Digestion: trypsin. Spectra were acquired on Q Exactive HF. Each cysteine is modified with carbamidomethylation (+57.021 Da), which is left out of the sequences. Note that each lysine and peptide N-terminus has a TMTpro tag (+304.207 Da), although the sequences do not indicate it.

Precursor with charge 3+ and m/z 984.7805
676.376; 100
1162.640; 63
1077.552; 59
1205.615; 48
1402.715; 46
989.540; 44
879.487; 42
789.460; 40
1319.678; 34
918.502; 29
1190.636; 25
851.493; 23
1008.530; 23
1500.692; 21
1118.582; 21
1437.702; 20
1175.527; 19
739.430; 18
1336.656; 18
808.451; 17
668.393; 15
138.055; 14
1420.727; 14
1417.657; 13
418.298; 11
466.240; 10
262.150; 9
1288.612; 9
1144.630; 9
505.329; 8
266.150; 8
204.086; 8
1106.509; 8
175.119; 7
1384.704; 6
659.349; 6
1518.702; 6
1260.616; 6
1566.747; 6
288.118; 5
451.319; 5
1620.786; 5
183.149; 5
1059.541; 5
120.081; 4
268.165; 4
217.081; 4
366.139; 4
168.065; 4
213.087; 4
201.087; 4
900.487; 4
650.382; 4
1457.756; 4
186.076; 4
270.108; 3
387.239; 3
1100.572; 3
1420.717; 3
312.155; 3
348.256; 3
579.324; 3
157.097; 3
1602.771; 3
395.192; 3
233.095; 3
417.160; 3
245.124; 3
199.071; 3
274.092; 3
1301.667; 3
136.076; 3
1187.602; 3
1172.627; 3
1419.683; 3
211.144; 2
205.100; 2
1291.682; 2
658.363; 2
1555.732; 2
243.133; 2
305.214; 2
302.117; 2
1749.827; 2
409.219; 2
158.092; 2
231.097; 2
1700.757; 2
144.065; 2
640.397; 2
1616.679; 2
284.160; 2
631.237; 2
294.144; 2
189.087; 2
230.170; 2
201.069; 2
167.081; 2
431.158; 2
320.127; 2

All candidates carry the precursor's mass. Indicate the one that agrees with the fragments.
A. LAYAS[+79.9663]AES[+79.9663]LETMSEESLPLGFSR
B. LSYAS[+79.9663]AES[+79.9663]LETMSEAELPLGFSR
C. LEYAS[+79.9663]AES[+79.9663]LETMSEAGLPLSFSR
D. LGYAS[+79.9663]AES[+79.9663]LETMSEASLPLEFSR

B fits best.

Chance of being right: 0.99
Annotated peaks: 175.119 y1 | 262.150 y2 | 409.219 y3 | 466.240 y4 | 579.324 y5 | 676.376 y6 | 789.460 y7 | 918.502 y8 | 989.540 y9 | 1118.582 y10 | 1205.615 y11 | 1336.656 y12 | 1437.702 y13 | 1566.747 y14 | 418.298 b1 | 505.329 b2 | 668.393 b3 | 739.430 b4 | 1106.509 b7 | 1616.679 b11 | 158.092 y1-NH3 | 245.124 y2-NH3 | 658.363 y6-H2O | 659.349 y6-NH3 | 900.487 y8-H2O | 1100.572 y10-H2O | 1187.602 y11-H2O | 1419.683 y13-H2O | 650.382 b3-H2O | 808.451 b5-H3PO4 | 879.487 b6-H3PO4 | 1008.530 b7-H3PO4 | 1175.527 b8-H3PO4 | 1288.612 b9-H3PO4 | 1417.657 b10-H3PO4 | 1518.702 b11-H3PO4 | 640.397 a3 | 183.149 int(LP-CO) | 189.087 int(SE-CO) | 199.071 int(SE-H2O) | 201.087 int(AE) | 205.100 int(TM-CO) | 211.144 int(LP) | 213.087 int(ET-H2O) | 217.081 int(SE) | 231.097 int(ET) | 233.095 int(TM) | 243.133 int(LE) | 268.165 int(PLG) | 270.108 int(SEA-H2O) | 288.118 int(SEA) | 302.117 int(TMS-H2O) | 320.127 int(TMS) | 417.160 int(SEAE) | 120.081 imm. F | 136.076 imm. Y | 305.214 intact tag